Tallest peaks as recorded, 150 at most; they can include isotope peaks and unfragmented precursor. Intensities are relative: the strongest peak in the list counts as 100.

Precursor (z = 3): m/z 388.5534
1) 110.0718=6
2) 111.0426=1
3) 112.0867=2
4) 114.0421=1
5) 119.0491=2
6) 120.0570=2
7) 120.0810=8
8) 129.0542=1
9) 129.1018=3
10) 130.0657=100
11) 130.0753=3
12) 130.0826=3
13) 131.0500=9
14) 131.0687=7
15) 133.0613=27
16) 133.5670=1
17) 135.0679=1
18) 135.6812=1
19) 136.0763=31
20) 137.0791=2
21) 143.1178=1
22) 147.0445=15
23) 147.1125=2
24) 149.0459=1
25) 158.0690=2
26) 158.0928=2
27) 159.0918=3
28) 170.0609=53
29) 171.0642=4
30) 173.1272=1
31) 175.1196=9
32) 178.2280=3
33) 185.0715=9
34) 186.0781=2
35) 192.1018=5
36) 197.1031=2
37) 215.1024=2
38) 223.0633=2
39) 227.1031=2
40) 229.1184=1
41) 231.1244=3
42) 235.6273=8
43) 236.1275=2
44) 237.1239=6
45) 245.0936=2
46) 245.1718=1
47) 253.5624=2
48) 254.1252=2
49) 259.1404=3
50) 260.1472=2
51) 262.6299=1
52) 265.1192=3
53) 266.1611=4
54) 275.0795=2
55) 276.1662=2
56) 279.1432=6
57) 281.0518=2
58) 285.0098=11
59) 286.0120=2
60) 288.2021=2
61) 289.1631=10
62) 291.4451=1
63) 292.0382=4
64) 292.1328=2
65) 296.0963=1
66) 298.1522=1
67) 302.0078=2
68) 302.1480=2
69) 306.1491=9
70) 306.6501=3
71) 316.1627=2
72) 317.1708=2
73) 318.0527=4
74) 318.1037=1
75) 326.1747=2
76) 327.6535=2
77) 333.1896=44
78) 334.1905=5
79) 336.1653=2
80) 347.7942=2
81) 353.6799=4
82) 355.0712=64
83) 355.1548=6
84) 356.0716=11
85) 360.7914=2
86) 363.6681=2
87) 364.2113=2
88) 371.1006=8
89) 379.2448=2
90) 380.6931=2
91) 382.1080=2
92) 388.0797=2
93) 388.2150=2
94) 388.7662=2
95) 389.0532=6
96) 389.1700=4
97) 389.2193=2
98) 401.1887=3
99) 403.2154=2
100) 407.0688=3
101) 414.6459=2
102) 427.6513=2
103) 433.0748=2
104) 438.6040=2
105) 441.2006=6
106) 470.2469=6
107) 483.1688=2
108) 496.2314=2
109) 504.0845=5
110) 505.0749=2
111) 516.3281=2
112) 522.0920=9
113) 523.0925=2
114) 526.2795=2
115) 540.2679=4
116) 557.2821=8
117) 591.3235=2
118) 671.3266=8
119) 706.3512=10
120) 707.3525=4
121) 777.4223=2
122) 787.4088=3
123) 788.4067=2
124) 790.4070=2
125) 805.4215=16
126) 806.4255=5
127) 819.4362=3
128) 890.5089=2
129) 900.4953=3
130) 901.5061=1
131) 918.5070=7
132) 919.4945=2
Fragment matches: 133.0613: y1 +N; 266.1611: b2 +KH; 591.3235: b5 +PEV; 706.3512: b6 +D; 353.6799: b6++; 805.4215: b7 +V; 403.2154: b7++; 918.5070: b8 +L; 229.1184: y2-NH3; 787.4088: b7-H2O; 900.4953: b8-H2O; 777.4223: a7; 890.5089: a8; 110.0718: immonium H; 707.3525: b6 iso1; 788.4067: b7-H2O iso1; 806.4255: b7 iso1; 901.5061: b8-H2O iso1
Rank 1: KHPEVDVLIN (likely)
Neutral mass: 1162.638 Da

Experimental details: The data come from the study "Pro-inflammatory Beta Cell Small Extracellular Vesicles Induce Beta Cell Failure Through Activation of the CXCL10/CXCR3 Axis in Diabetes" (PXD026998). Source species: Mus musculus. For digestion, trypsin was used. Acquisition: HCD on Orbitrap Fusion Lumos.